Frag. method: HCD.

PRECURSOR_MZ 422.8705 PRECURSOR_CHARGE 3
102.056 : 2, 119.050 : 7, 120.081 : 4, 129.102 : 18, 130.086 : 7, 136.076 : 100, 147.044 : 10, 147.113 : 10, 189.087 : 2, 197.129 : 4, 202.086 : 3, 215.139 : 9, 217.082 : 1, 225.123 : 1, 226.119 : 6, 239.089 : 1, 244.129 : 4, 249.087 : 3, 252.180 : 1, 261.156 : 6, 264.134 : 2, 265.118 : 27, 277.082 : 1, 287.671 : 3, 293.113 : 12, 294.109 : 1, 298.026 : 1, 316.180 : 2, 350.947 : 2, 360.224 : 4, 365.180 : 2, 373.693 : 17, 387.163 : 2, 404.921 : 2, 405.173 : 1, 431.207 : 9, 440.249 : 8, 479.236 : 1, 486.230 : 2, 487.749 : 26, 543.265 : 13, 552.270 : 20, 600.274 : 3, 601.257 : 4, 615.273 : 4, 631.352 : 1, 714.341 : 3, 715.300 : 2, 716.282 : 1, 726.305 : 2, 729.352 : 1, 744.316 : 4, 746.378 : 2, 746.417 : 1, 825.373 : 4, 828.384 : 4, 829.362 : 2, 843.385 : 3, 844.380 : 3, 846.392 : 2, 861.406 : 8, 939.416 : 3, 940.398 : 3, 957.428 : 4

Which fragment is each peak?
E immonium (102.056); y1-H2O (129.102); y1-NH3 (130.086); Y immonium (136.076); y1 (147.113); y2-NH3 (244.129); y2 (261.156); a2 (265.118); b2 (293.113); y5²⁺ (316.180); y3 (360.224); y6-NH3²⁺ (365.180); y6²⁺ (373.693); internal DDR (387.163); y7²⁺ (431.207); y8-NH3²⁺ (479.236); internal DRDV (486.230); y8²⁺ (487.749); y9-H2O²⁺ (543.265); y9²⁺ (552.270); y5 (631.352); y6-NH3 (729.352); y6 (746.378); y7-NH3 (844.380); y7 (861.406)

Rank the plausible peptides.
YEIDDRDVNK
Reliability: 99%

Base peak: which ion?
m/z 136.076 corresponds to Y immonium, i.e. the immonium ion of tyrosine.